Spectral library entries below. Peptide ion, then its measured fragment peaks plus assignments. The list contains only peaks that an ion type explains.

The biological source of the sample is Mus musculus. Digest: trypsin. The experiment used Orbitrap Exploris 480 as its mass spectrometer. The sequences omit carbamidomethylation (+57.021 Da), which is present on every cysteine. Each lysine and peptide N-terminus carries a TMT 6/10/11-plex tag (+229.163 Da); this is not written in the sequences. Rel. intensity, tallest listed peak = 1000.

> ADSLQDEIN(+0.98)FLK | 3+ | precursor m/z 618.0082
120.081;594 imm. F
217.083;55 internal DE-CO
227.067;83 internal DE-H2O
229.119;32 internal IN(+0.98)
230.170;409 intact tag
244.093;120 internal QD
245.076;124 internal DE
301.208;46 b1
376.276;1000 y1
416.235;263 b2
475.272;68 a3
485.256;102 b3-H2O
489.361;583 y2
503.267;664 b3
588.356;204 a4
598.344;91 b4-H2O
616.350;667 b4
636.428;394 y3
716.414;48 a5
733.447;36 y4-H2O
744.410;330 b5
751.454;485 y4
859.437;807 b6
864.545;56 y5
960.487;108 a7
971.447;29 b7-NH3
988.479;392 b7
1216.591;122 b9
ID confidence: near certain

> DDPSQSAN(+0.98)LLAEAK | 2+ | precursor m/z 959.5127
230.170;417 intact tag
345.197;263 b1
376.276;208 y1
447.313;258 y2
460.224;1000 b2
557.276;30 b3
558.345;28 y3-H2O
576.355;140 y3
586.251;37 internal PSQSAN(+0.98)
616.313;35 a4
644.308;53 b4
647.394;242 y4
744.372;62 a5
760.477;141 y5
772.364;102 b5
831.410;25 a6
859.398;48 b6
873.561;142 y6
930.435;37 b7
988.596;45 y7
1045.469;352 b8
1059.637;49 y8
1130.559;31 a9
1146.664;82 y9
1158.548;165 b9
1271.637;133 b10
1342.675;74 b11
1361.751;28 y11
1440.794;28 y12-H2O
1458.805;247 y12
1471.707;70 b12
1542.730;24 b13
1573.832;37 y13
ID confidence: near certain